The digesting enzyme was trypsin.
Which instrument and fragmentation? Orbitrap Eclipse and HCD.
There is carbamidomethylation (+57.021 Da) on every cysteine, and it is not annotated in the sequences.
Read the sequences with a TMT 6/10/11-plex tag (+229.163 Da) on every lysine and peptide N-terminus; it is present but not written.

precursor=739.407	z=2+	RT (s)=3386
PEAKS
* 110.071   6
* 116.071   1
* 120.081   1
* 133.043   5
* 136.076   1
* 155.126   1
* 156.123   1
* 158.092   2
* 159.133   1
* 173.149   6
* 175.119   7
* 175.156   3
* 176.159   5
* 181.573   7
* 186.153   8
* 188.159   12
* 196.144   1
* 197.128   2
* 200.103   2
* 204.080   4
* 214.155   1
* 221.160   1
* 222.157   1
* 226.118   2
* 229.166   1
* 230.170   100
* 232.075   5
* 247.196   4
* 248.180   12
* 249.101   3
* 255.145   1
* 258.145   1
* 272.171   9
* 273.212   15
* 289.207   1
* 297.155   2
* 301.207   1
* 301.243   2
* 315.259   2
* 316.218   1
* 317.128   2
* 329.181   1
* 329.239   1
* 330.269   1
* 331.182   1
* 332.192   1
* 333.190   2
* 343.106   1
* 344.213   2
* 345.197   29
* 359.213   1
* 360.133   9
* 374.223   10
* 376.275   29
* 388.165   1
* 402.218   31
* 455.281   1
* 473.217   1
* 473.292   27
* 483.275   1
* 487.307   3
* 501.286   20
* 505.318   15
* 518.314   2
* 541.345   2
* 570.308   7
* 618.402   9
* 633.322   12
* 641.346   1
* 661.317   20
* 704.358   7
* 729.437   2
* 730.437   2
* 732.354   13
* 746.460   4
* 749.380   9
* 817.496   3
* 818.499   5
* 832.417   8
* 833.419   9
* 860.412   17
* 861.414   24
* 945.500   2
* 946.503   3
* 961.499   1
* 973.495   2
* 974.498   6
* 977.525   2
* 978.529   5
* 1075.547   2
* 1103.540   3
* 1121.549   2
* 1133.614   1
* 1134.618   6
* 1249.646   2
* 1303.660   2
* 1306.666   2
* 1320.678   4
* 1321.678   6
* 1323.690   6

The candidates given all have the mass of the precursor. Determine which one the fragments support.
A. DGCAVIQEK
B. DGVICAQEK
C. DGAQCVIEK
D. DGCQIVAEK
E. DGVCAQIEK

(E)

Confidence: almost certain
Annotated peaks:
mz,ion
133.04,imm C(cam)
230.17,whole tag
317.13,int(GVC)
345.20,b1
360.13,int(CAQ)
374.22,a2
376.28,y1
388.17,int(GVCA)
402.22,b2
473.22,int(CAQI)
473.29,a3
483.28,b3-H2O
487.31,y2-H2O
501.29,b3
505.32,y2
618.40,y3
633.32,a4
661.32,b4
704.36,a5
729.44,y4-NH3
732.35,b5
746.46,y4
817.50,y5
832.42,a6
860.41,b6
945.50,a7
973.50,b7
977.53,y6
1133.61,y8